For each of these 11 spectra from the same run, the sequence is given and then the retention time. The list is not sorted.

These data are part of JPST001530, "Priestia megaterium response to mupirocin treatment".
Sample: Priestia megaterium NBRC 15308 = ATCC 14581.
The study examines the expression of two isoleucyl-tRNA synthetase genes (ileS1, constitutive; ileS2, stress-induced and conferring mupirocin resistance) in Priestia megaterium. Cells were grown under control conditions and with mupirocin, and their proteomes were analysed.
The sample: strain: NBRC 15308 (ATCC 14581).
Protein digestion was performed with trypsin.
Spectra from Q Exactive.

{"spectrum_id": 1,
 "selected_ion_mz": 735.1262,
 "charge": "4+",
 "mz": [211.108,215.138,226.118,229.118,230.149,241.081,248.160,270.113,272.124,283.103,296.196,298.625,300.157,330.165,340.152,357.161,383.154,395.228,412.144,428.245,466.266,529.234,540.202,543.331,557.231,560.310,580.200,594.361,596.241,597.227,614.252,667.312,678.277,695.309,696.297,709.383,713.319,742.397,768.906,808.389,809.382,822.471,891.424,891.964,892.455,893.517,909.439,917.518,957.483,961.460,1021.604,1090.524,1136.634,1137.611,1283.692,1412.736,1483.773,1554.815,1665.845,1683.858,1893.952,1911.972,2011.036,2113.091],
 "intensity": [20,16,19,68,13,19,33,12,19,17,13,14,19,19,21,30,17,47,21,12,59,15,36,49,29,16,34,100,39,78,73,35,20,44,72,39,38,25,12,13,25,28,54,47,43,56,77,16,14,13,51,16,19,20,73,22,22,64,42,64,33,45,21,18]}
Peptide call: QEGNQGVLTVEVEAAEFDKALDKAFTK
Confidence: firm
Matched peaks: 211.108 int. VE-H2O, 215.138 int. LT, 229.118 int. VE, 230.149 y2-H2O, 241.081 b2-NH3, 248.160 y2, 272.124 int. EAA, 300.157 int. VEA, 330.165 int. TVE, 395.228 y3, 412.144 b4-NH3, 466.266 y4, 529.234 a5, 540.202 b5-NH3, 557.231 b5, 560.310 y10-NH3++, 594.361 y5, 596.241 b6-H2O, 597.227 b6-NH3, 614.252 b6, 695.309 b7-H2O, 696.297 b7-NH3, 709.383 y6, 713.319 b7, 742.397 y13++, 768.906 y14-H2O++, 808.389 b8-H2O, 809.382 b8-NH3, 822.471 y7, 891.964 y16++, 893.517 y8, 909.439 b9-H2O, 1021.604 y9, 1136.634 y10, 1283.692 y11, 1412.736 y12, 1483.773 y13, 1554.815 y14, 1665.845 y15-H2O, 1683.858 y15, 1893.952 y17-H2O, 1911.972 y17, 2011.036 y18
Eluted at 99.9 min

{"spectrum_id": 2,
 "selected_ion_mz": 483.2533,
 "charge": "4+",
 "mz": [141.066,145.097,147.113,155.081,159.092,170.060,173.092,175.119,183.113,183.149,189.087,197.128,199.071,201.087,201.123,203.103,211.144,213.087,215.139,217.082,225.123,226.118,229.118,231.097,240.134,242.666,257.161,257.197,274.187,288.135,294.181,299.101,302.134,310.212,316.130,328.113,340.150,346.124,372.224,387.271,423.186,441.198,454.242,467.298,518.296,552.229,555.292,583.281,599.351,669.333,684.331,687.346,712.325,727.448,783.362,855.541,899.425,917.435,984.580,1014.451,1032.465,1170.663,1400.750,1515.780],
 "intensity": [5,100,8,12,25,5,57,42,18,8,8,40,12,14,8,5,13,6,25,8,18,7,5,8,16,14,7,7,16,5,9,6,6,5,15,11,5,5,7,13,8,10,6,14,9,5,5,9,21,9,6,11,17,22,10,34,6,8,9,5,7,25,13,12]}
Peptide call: TAELDTEWEKKDPLVR
Confidence: firm
Matched peaks: 145.097 a2, 155.081 b2-H2O, 159.092 imm. W, 173.092 b2, 175.119 y1, 183.149 int. PL-CO, 189.087 int. DT-CO, 199.071 int. DT-H2O, 201.087 int. AE, 201.123 int. LD-CO, 203.103 int. TE-CO, 211.144 int. PL, 213.087 int. DP, 217.082 int. DT, 229.118 int. LD, 231.097 int. TE, 242.666 y4++, 257.161 y2-NH3, 257.197 int. KK, 274.187 y2, 288.135 int. EW-CO, 302.134 b3, 310.212 int. PLV, 316.130 int. EW, 328.113 int. DTE-H2O, 346.124 int. DTE, 372.224 int. KKD, 387.271 y3, 467.298 y4-NH3, 599.351 y5, 727.448 y6, 855.541 y7, 984.580 y8, 1170.663 y9, 1400.750 y11, 1515.780 y12
Eluted at 50.7 min

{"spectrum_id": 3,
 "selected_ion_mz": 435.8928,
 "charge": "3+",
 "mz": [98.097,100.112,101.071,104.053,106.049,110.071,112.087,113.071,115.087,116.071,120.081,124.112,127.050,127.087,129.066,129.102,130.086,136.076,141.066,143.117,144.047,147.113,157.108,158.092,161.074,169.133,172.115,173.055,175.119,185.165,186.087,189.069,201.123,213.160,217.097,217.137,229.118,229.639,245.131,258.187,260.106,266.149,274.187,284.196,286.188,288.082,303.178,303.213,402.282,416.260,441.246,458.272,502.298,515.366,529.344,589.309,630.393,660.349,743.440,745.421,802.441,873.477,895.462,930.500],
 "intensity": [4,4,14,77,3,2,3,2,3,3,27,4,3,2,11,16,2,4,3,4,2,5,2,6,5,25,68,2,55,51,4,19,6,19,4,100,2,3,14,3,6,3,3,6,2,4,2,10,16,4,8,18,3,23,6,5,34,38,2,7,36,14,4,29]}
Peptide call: MLMGAGDDLVKR
Confidence: firm
Matched peaks: 101.071 int. GA-CO, 104.053 imm. M, 112.087 imm. R-NH3, 129.066 int. GA, 157.108 y1-H2O, 158.092 y1-NH3, 161.074 int. MG-CO, 173.055 int. GD, 175.119 y1, 186.087 int. GAG, 189.069 int. MG, 201.123 int. DL-CO, 217.137 a2, 229.118 int. DL, 245.131 b2, 258.187 y4++, 260.106 int. MGA, 286.188 y2-NH3, 288.082 int. GDD, 303.213 y2, 402.282 y3, 515.366 y4, 630.393 y5, 745.421 y6, 802.441 y7, 873.477 y8, 930.500 y9
Apparently also in the isolation window: VIAMPSVR, 2+, precursor 436.75. Ions: 213.160 b2, 274.187 y2, 284.196 b3, 458.272 y4, 589.309 y5, 660.349 y6
Eluted at 40.4 min

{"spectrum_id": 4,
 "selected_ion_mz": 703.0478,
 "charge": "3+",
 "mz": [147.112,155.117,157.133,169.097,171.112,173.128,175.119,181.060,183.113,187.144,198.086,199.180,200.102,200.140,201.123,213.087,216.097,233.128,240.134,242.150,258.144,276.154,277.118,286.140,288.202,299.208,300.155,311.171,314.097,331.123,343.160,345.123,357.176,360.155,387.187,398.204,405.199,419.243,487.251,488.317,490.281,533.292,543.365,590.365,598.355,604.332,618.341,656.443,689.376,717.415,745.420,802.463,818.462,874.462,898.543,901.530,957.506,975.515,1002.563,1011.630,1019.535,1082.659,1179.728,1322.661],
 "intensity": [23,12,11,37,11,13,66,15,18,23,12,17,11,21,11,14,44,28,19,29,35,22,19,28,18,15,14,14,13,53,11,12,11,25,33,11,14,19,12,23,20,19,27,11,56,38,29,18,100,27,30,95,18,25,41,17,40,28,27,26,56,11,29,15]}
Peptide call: KAVDALFETISNTLAKEEK
Confidence: firm
Matched peaks: 147.112 y1, 183.113 b2-NH3, 200.140 b2, 258.144 y2-H2O, 276.154 y2, 286.140 int. AVD, 299.208 b3, 300.155 int. DAL, 357.176 int. AVDA, 387.187 y3-H2O, 405.199 y3, 533.292 y4, 598.355 b6, 604.332 y5, 717.415 y6, 745.420 b7, 818.462 y7, 874.462 b8, 957.506 b9-H2O, 975.515 b9, 1019.535 y9
Apparently also in the isolation window: IIPAINQLGLVVR, 2+, precursor 703.45. Ions: 175.119 y1, 543.365 y5, 656.443 y6, 898.543 y8, 1011.630 y9, 1179.728 y11
Eluted at 94.8 min

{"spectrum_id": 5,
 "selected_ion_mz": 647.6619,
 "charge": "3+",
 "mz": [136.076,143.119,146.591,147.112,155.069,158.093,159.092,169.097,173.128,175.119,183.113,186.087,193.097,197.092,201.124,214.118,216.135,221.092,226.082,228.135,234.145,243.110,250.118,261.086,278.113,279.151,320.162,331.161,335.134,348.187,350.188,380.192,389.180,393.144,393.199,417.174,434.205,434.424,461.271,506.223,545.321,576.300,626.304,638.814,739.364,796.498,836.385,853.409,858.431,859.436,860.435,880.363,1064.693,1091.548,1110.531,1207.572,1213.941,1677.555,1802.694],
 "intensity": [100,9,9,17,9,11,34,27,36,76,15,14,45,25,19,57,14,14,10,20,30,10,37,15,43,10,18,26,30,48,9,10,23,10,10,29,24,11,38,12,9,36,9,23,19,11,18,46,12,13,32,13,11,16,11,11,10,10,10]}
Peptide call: VNYGVIGQGSINYDLNSK
Confidence: firm
Matched peaks: 136.076 imm. Y, 147.112 y1, 158.093 int. GQ-CO, 173.128 int. SI-CO, 183.113 int. SI-H2O, 186.087 int. GQ, 193.097 int. YG-CO, 197.092 b2-NH3, 201.124 int. SI, 214.118 b2, 216.135 y2-H2O, 221.092 int. YG, 228.135 int. IN, 234.145 y2, 243.110 int. GQG, 250.118 int. NY-CO, 278.113 int. NY, 320.162 int. YGV, 331.161 y3-NH3, 335.134 int. NYG, 348.187 y3, 393.144 int. NYD, 417.174 b4-NH3, 434.205 b4, 461.271 y4, 506.223 int. INYD, 576.300 y5, 739.364 y6, 836.385 y7-NH3, 853.409 y7, 1110.531 y10
Eluted at 72.3 min

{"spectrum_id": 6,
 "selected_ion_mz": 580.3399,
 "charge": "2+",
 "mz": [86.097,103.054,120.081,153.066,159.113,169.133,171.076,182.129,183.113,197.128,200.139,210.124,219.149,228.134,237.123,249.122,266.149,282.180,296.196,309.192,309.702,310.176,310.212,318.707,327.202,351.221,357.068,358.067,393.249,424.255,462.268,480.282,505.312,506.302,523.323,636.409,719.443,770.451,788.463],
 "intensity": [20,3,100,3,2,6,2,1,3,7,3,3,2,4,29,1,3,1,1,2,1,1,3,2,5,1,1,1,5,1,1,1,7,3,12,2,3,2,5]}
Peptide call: QVVPVLTSVFA
Confidence: firm
Matched peaks: 86.097 imm. L/I, 120.081 imm. F, 169.133 int. VP-CO, 197.128 int. VP, 200.139 a2, 210.124 b2-H2O, 228.134 b2, 237.123 y2, 296.196 int. VVP, 309.192 b3-H2O, 310.176 b3-NH3, 310.212 int. PVL, 327.202 b3, 424.255 b4, 505.312 b5-H2O, 506.302 b5-NH3, 523.323 b5, 636.409 b6, 719.443 b7-H2O
Eluted at 103.0 min

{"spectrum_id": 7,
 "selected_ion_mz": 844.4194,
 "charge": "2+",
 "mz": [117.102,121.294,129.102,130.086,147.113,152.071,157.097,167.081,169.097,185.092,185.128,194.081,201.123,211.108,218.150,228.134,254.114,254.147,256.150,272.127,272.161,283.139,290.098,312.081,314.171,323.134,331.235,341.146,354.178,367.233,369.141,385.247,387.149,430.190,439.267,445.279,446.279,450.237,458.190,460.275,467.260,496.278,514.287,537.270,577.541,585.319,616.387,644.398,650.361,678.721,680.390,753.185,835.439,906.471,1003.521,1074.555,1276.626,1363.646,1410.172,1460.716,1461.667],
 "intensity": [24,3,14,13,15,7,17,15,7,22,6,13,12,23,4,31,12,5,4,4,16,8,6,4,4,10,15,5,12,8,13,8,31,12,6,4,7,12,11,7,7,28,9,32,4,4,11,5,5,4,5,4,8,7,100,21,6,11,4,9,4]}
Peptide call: VQPSSDAPANAISTCVK
Confidence: firm
Matched peaks: 129.102 y1-H2O, 130.086 y1-NH3, 147.113 y1, 211.108 b2-NH3, 228.134 b2, 254.147 int. AIS-H2O, 272.161 int. AIS, 283.139 int. PAN, 290.098 int. SSD, 354.178 int. APAN, 387.149 int. PSSD, 450.237 y4, 458.190 int. PSSDA, 467.260 int. PANAI, 537.270 y5, 650.361 y6, 835.439 y8, 906.471 y9, 1003.521 y10, 1074.555 y11, 1276.626 y13, 1363.646 y14, 1460.716 y15
Eluted at 45.9 min

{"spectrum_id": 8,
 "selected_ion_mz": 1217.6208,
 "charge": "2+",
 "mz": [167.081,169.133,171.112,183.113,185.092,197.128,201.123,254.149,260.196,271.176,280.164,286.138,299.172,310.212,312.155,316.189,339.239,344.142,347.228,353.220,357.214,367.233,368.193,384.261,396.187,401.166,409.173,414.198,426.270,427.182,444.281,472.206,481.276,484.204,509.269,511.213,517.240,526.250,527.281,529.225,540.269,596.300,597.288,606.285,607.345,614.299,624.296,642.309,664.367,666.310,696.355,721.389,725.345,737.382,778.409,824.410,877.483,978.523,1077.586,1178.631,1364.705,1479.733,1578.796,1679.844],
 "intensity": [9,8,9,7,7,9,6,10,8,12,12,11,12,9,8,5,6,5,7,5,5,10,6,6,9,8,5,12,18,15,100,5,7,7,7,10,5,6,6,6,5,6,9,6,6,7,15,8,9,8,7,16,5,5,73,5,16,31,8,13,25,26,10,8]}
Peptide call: LGAGLDDLTVDGETVTVGGGYPSIK
Confidence: firm
Matched peaks: 167.081 int. PS-H2O, 171.112 b2, 183.113 int. TV-H2O, 185.092 int. PS, 201.123 int. TV, 260.196 y2, 271.176 a4, 286.138 int. GLD, 299.172 b4, 344.142 int. LDD, 347.228 y3, 357.214 int. VTVG, 401.166 int. GLDD, 426.270 y4-H2O, 444.281 y4, 509.269 b6-H2O, 527.281 b6, 607.345 y5, 624.296 b7-H2O, 642.309 b7, 664.367 y6, 721.389 y7, 737.382 b8-H2O, 778.409 y8, 877.483 y9, 978.523 y10, 1077.586 y11, 1178.631 y12, 1364.705 y14, 1479.733 y15, 1578.796 y16, 1679.844 y17
Eluted at 96.7 min

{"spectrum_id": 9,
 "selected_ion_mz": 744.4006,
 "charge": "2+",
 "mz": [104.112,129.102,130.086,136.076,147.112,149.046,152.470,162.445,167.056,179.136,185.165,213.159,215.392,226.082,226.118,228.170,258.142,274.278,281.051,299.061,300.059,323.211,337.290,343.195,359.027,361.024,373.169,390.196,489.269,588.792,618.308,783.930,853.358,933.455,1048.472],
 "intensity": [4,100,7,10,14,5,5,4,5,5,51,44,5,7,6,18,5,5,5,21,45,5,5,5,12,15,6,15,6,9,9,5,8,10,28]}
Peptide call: LVVKDSVEEVNEK
Confidence: firm
Matched peaks: 129.102 y1-H2O, 130.086 y1-NH3, 147.112 y1, 185.165 a2, 213.159 b2, 228.170 int. VK, 258.142 y2-H2O, 343.195 int. VKD, 373.169 y3-NH3, 390.196 y3, 489.269 y4, 588.792 y10++, 618.308 y5, 933.455 y8, 1048.472 y9
Eluted at 24.9 min

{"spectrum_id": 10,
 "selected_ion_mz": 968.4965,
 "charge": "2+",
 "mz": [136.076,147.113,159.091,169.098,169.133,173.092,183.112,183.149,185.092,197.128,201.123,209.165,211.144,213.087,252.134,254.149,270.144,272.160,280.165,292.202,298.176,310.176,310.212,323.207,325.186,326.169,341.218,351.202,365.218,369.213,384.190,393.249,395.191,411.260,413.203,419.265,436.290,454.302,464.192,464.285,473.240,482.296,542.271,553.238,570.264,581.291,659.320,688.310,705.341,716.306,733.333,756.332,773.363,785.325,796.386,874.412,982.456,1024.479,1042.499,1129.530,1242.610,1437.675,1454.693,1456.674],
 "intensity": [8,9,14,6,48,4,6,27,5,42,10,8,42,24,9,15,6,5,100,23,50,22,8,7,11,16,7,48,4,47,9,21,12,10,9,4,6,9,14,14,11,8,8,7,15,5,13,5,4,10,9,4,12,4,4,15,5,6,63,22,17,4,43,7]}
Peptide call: IPVTAPDLSPATNWYYK
Confidence: firm
Matched peaks: 136.076 imm. Y, 147.113 y1, 159.091 imm. W, 183.149 a2, 211.144 b2, 252.134 int. TAP-H2O, 254.149 int. VTA-H2O, 270.144 int. TAP, 272.160 int. VTA, 280.165 int. PVT-H2O, 292.202 b3-H2O, 298.176 int. PVT, 310.176 y2, 310.212 b3, 326.169 int. PDL, 369.213 int. PVTA, 384.190 int. PATN, 393.249 b4-H2O, 411.260 b4, 413.203 int. PDLS, 454.302 a5, 464.192 int. NWY, 464.285 b5-H2O, 473.240 y3, 482.296 b5, 570.264 int. PATNW, 581.291 int. PVTAPD, 659.320 y4, 733.333 int. PATNWY, 756.332 y5-NH3, 773.363 y5, 874.412 y6, 1024.479 y8-H2O, 1042.499 y8, 1129.530 y9, 1242.610 y10, 1437.675 y12-NH3, 1454.693 y12
Eluted at 90.9 min

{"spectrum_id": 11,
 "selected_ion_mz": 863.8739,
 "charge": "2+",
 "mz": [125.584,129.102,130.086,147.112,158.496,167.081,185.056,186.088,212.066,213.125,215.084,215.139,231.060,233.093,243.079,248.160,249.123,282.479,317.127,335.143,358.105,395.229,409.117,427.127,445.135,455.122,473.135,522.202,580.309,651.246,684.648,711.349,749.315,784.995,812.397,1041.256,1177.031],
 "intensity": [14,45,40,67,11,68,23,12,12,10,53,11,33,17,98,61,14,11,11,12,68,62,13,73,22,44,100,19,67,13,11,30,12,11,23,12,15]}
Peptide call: [Gln->pyro-Glu]-QMDDLTNNTMGQFTK
Confidence: firm
Matched peaks: 129.102 y1-H2O, 130.086 y1-NH3, 147.112 y1, 186.088 int. GQ, 215.084 a2, 215.139 int. LT, 231.060 int. DD, 233.093 int. TM, 243.079 b2, 248.160 y2, 249.123 int. FT, 317.127 int. MGQ, 358.105 b3, 395.229 y3, 445.135 a4, 455.122 b4-H2O, 473.135 b4, 580.309 y5, 711.349 y6, 812.397 y7
Eluted at 92.3 min